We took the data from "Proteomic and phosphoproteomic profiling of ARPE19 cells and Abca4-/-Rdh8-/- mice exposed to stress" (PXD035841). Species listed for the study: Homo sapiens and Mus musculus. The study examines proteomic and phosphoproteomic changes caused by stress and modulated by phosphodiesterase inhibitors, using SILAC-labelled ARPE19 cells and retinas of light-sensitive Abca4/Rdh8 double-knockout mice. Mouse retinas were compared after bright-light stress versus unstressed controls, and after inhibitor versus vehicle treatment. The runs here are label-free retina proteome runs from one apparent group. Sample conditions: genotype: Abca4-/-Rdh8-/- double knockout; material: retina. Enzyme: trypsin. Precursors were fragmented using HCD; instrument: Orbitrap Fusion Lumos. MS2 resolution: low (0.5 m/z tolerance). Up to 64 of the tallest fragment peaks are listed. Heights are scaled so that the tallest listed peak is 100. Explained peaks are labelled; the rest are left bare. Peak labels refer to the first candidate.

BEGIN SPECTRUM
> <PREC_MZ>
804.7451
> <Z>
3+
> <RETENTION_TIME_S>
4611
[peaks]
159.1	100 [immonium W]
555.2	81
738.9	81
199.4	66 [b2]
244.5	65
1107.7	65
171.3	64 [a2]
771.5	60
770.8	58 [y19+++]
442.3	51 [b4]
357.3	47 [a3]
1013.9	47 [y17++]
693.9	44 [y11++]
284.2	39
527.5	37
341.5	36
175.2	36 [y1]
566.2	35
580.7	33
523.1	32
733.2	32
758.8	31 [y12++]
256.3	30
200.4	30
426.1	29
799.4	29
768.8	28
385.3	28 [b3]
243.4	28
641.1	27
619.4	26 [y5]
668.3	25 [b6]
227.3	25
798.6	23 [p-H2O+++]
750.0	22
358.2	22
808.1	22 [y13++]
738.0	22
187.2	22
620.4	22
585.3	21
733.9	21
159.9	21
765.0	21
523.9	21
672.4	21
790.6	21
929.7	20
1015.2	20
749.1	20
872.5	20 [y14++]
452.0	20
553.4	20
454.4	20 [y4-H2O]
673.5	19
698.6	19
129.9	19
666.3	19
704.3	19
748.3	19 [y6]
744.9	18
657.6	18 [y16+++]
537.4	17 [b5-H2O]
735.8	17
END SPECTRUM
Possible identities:
* TPWGIIEVENLNHC(+57.02)EFALLR with an M+1 precursor	85%
Modifications: carbamidomethylation on C14 | Elemental formula: C109H167N29O31S | Theoretical neutral mass: 2410.2104 Da | Bonds covered: 11 of 19 | Observed mass: 2411.213 Da (M+1 peak) | Order not shown by the fragments: N10-C14, F16-L19